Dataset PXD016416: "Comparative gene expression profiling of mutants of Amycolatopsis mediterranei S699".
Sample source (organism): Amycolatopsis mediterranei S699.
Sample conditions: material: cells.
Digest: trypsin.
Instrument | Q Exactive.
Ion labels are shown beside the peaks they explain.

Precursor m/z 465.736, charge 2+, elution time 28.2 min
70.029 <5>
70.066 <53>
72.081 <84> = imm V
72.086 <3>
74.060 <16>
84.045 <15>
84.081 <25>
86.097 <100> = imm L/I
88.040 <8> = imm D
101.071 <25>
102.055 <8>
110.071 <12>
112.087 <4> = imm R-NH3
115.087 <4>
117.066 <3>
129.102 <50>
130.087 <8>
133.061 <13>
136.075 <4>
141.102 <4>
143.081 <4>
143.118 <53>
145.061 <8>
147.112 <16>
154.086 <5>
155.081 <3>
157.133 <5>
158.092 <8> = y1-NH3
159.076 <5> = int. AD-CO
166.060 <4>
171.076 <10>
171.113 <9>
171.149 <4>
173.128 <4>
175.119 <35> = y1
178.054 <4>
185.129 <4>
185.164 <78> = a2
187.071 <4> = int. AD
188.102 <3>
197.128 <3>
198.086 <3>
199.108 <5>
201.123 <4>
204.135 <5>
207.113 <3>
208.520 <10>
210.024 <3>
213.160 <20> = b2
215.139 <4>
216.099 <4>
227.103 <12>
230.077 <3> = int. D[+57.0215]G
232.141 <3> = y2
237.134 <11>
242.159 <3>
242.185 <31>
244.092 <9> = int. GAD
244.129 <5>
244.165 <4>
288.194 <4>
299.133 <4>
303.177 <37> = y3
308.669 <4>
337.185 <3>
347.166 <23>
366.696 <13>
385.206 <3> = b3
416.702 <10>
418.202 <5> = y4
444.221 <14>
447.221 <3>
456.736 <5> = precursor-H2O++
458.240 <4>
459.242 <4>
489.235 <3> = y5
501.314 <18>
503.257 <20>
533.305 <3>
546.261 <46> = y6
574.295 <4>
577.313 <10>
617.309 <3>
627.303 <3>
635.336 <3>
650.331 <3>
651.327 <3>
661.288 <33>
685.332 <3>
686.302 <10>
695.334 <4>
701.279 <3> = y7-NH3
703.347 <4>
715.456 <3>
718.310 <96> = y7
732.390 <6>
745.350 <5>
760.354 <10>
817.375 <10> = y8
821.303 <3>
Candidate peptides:
1. LVD[+57.0215]GADAGR (confidence 90%)
PTMs: carbamidomethylation on D3; Monoisotopic mass: 929.4567 Da; Intensity explained: 44%; Backbone bonds with an ion: 8 of 8; Protein match: Dihydrolipoamide acetyltransferase component of pyruvate dehydrogenase complex (RAM_11045, A0A9R0NU52); Taxon: Amycolatopsis mediterranei; Precursor neutral mass: 929.457 Da; Order not shown by the fragments: none